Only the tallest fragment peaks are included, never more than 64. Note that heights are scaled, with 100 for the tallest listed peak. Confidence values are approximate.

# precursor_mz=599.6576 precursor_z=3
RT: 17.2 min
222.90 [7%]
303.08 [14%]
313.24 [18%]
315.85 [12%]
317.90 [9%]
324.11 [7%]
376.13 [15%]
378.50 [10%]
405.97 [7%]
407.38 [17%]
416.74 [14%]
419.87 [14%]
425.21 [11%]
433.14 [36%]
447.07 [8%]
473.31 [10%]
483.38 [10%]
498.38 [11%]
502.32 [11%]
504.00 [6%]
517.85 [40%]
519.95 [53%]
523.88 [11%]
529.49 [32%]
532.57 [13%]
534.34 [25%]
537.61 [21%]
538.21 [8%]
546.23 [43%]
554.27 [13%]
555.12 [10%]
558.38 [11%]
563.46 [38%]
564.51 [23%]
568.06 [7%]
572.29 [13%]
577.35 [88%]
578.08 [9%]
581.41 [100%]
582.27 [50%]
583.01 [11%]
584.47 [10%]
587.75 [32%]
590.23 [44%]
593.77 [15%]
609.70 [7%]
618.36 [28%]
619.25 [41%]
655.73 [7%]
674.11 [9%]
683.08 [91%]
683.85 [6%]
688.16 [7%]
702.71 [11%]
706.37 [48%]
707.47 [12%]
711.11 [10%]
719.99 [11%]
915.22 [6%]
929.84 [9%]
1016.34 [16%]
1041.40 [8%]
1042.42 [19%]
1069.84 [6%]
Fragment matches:
376.13: y1 +K(tmt)
433.14: y2 +G
619.25: y4 +GE
706.37: y5 +S
483.38: y7++ +QM
416.74: b6++
546.23: b8++ +QM
590.23: b9++ +S
618.36: b10++ +G
683.08: b11++ +E
711.11: b12++ or y12-H2O++
593.77: prec-H2O+++
707.47: y5 13C
Ranking:
1. K(tmt)TTQSGQMSGEGK(tmt): moderate, 65%
2. (tmt)-KTTQSGQMSGEGK(tmt): very low, 15%
The site of the modification is ambiguous.
Precursor neutral mass: 1795.951 Da

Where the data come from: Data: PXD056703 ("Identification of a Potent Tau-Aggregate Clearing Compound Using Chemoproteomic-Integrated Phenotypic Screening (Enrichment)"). This one is from Homo sapiens. Sample details: strain: SH-SY5Y; material: cell lysate; extract: streptavidin enrichment of probe-labelled proteins. The proteins were cleaved with trypsin. Recorded with CID fragmentation (instrument: Orbitrap Fusion Lumos). Fragment m/z values are accurate only to about 0.5.